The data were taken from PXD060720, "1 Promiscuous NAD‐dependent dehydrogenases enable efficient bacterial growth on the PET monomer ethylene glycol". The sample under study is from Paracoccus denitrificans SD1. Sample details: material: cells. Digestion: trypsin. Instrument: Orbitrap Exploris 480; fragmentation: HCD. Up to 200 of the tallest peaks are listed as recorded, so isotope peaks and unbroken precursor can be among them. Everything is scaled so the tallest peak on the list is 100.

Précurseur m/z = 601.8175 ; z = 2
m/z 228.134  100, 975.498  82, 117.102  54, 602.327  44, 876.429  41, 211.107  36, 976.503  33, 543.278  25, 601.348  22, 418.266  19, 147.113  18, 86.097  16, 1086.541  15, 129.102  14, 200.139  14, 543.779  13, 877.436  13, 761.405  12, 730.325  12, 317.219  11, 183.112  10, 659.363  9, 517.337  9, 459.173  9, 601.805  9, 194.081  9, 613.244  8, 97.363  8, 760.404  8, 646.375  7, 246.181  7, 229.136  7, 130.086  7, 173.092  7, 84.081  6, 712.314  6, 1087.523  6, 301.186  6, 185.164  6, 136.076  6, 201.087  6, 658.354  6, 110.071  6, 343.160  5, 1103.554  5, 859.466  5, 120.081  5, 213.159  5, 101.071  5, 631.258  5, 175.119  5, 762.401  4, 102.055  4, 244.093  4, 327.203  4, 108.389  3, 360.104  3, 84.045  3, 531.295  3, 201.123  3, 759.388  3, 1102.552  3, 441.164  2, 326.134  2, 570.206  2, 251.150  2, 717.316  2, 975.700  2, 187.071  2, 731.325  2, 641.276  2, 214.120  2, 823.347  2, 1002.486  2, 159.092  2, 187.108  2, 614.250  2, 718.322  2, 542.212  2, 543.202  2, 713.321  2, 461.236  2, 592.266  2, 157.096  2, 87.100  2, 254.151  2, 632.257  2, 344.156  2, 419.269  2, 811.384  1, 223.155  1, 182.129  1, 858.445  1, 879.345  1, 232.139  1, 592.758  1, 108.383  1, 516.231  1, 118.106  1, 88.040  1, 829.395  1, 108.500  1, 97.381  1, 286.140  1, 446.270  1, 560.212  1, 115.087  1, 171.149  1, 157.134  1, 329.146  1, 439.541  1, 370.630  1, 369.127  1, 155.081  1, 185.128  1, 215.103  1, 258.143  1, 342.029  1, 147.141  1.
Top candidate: VQVDDEVTAVK (almost certain, 99%)
Elemental formula: C51H87N13O20; Calculated monoisotopic mass: 1201.6190 Da; Error: +1.2 ppm; Intensity explained: 59%; Taxon: Paracoccus denitrificans; Measured neutral mass: 1201.620 Da; Order not shown by the fragments: none
Fragment matches: 84.045 is immonium E-H2O; 84.081 is immonium K-NH3; 88.040 is immonium D; 101.071 is immonium Q; 102.055 is immonium E; 129.102 is y(1)-H2O; 130.086 is y(1)-NH3; 147.113 is y(1); 155.081 is int. TA-H2O; 173.092 is int. TA; 183.112 is int. VT-H2O; 187.108 is int. VD-CO; 200.139 is a(2); 201.123 is int. VT; 211.107 is b(2)-NH3; 215.103 is int. VD; 228.134 is b(2); 229.136 is b(2) isotope; 246.181 is y(2); 317.219 is y(3); 327.203 is b(3); 360.104 is int. DDE; 418.266 is y(4); 419.269 is y(4) isotope; 459.173 is int. VDDE; 517.337 is y(5); 543.278 is y(10)-H2O^2+; 543.779 is y(10)-H2O^2+ isotope; 646.375 is y(6); 761.405 is y(7); 876.429 is y(8); 877.436 is y(8) isotope; 975.498 is y(9); 976.503 is y(9) isotope; 1086.541 is y(10)-NH3; 1103.554 is y(10)
Likely co-fragmented peptide: VGGEVTPDTLGR (2+), giving 157.096 is b(2); 175.119 is y(1); 214.120 is b(3); 232.139 is y(2); 343.160 is b(4); 446.270 is y(4); 658.354 is y(6)